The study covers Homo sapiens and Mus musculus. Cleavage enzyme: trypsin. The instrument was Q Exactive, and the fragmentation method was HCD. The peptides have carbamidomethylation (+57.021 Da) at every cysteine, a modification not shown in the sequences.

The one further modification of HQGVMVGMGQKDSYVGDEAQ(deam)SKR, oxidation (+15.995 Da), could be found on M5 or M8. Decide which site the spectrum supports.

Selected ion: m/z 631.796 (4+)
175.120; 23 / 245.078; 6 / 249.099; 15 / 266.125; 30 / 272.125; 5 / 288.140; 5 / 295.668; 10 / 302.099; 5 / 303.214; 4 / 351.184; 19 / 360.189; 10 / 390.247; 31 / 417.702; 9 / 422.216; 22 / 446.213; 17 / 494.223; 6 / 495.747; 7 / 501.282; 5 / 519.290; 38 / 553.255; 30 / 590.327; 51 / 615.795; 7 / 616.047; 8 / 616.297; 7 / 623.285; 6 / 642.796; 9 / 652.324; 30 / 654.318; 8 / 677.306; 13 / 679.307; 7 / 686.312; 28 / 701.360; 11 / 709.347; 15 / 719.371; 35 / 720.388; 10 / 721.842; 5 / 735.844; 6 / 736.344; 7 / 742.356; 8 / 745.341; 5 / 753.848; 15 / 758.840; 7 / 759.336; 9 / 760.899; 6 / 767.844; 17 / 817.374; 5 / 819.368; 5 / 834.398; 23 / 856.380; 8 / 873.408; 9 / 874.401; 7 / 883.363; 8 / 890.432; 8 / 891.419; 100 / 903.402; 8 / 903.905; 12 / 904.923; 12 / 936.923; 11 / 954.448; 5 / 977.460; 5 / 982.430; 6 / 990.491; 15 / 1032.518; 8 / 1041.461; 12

Ion evidence (b5 at 553.255, b6 at 652.324 and b7 at 709.347) fits M8, not M5. Site: M8. Peptide: HQGVMVGM(ox)GQKDSYVGDEAQ(deam)SKR.

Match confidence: high
Peak annotations: y1 (175.12); y2 (303.21); y3 (390.25); y4 (519.29); y5 (590.33); y5(2+) (295.67); y6 (719.37); y6(2+) (360.19); y7 (834.40); y7(2+) (417.70); y8 (891.42); y8(2+) (446.21); y9 (990.49); y9(2+) (495.75); y13(2+) (742.36); y17(2+) (936.92); b2 (266.13); b4 (422.22); b5 (553.26); b6 (652.32); b7 (709.35); b8 (856.38); b10 (1041.46); b12(2+) (642.80); b13(2+) (686.31); b14(2+) (767.84); b15(2+) (817.37); b17(2+) (903.40); y4-H2O (501.28); y6-H2O (701.36); y6-H2O(2+) (351.18); y8-H2O (873.41); y17-CH4SO(2+) (904.92); y18-H2O(2+) (977.46); b2-NH3 (249.10); b13-H2O(2+) (677.31); b14-H2O(2+) (758.84); b14-NH3(2+) (759.34); precursor-CH4SO(4+) (615.80); internal DE (245.08); internal VGD (272.13); internal GVM (288.14); internal GDE (302.10); internal KDSY (494.22); precursor-CH4SO(4+) 13C (616.05); precursor-CH4SO(4+) 13C2 (616.30); b17(2+) 13C (903.91)